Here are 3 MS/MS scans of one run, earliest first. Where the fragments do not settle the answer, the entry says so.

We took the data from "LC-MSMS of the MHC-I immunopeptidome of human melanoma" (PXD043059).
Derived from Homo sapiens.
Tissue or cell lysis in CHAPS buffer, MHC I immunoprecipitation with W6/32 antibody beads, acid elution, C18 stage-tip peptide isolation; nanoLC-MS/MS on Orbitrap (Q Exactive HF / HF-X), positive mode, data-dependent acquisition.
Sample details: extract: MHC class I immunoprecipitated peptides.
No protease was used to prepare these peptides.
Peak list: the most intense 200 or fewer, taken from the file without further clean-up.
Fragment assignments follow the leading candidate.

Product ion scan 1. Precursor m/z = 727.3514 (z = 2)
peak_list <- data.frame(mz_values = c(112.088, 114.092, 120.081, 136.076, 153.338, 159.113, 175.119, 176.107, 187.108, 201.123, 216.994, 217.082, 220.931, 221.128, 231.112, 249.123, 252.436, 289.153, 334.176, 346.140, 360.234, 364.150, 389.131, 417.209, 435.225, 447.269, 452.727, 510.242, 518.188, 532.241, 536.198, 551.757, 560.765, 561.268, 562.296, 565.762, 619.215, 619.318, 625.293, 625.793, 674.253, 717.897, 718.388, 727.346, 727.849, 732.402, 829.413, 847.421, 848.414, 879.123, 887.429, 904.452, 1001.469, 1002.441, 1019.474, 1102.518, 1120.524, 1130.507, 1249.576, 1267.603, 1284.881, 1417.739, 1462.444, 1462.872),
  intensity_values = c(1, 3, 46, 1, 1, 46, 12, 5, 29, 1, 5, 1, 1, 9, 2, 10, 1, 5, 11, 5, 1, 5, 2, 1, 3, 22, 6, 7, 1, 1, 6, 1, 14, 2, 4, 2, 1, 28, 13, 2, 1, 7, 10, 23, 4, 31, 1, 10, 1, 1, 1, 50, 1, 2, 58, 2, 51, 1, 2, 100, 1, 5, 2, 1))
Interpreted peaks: none
Rank 1: no peptide assigned
Observed mass: 1452.688 Da

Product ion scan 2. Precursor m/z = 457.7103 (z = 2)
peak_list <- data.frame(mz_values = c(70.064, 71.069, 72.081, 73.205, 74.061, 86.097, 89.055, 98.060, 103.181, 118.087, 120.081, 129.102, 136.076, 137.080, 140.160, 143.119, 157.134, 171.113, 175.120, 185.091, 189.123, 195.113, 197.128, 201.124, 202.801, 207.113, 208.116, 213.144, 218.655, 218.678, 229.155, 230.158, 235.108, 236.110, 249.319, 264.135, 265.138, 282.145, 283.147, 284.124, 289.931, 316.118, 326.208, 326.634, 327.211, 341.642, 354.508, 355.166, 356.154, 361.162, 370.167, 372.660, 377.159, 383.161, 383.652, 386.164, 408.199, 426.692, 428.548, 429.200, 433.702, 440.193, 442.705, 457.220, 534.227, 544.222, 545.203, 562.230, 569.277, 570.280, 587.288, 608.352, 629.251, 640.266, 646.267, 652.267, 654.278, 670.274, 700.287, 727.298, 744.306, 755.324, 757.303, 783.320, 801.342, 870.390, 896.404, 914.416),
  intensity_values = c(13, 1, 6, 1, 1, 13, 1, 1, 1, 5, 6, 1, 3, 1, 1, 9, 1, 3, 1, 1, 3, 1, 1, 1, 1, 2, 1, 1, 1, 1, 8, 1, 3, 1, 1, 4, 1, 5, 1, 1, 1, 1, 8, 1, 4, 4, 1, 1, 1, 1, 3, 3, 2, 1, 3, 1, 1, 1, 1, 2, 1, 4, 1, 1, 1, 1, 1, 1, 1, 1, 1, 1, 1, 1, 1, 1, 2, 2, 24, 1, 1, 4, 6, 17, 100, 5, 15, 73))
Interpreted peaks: none
Rank 1: no reliable match
Observed mass: 913.406 Da

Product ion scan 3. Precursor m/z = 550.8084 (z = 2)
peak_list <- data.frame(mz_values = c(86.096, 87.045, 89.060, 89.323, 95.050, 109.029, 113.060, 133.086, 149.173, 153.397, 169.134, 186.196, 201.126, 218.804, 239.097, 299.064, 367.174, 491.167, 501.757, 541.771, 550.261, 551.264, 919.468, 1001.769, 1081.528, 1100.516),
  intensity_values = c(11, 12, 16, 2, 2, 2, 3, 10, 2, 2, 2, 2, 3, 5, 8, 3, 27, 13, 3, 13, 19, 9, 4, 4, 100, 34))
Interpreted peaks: none
Rank 1: not identified
Observed mass: 1099.602 Da